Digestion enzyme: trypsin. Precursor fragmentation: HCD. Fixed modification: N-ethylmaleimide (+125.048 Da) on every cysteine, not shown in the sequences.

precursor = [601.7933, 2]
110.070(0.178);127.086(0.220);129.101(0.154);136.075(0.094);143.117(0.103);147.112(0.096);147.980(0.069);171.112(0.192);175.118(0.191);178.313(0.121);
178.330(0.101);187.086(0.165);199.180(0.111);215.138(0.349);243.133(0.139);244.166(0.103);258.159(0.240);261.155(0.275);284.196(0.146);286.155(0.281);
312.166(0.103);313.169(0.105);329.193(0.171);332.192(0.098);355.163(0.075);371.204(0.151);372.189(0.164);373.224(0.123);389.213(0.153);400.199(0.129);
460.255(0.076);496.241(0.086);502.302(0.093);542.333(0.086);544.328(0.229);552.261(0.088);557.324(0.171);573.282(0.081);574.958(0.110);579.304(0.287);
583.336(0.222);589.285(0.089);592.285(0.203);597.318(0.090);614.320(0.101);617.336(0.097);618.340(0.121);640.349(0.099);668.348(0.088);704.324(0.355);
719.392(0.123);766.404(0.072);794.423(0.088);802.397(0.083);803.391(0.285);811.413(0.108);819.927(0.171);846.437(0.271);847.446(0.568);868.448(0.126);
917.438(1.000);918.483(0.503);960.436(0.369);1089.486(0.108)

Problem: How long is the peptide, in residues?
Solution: Length: 11 residues.

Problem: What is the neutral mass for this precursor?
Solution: The calculation (m/z − 1.00728) × 2 returns 1201.572 Da.

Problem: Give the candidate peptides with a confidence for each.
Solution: VWNVDEQAGGK
Confidence in the match: 0.99

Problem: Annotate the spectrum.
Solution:
- y1-H2O, 129.101
- y1, 147.112
- a2, 258.159
- y3, 261.155
- b2, 286.155
- y4, 332.192
- b3, 400.199
- y5, 460.255
- y10++, 552.261
- y6, 589.285
- y7, 704.324
- y8, 803.391
- y9, 917.438

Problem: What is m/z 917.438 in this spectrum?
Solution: m/z 917.438: y9, the last 9 residues (NVDEQAGGK), charge 1+.